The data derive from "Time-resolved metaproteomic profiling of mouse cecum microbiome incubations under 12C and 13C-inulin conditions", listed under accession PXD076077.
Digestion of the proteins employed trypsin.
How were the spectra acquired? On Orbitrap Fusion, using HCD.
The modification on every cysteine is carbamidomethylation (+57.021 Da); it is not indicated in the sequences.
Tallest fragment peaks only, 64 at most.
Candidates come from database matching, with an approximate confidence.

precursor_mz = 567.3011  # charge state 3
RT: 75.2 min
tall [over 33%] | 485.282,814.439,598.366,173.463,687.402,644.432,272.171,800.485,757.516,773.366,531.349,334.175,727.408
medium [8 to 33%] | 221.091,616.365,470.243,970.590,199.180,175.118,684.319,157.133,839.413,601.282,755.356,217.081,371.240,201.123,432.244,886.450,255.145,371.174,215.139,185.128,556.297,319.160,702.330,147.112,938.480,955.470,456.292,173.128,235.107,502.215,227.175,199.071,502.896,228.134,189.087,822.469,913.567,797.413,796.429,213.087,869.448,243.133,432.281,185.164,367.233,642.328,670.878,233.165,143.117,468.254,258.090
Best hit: MPCLVTALSELNVPR
Certainty: 0.99
Modifications: only the fixed ones
Calculated mass: 1698.8797 Da
Matched intensity: 44%
Cleavages seen: 11 of 14
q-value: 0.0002
Observed mass: 1698.881 Da
Residues the ladder does not order: M1-L4
Interpreted peaks: y4 485.28 | y7 814.44 | y5 598.37 | y2 272.17 | b7 773.37 | y6 727.41 | int(PCLV) 470.24 | y1 175.12 | b6-H2O 684.32 | b5 601.28 | b7-H2O 755.36 | y3 371.24 | b8 886.45 | y2-NH3 255.15 | int(PCL) 371.17 | b6 702.33 | b9-H2O 955.47 | b4 502.22 | y7-NH3 797.41 | y7-H2O 796.43 | int(PCLVTA) 642.33 | y4-NH3 468.25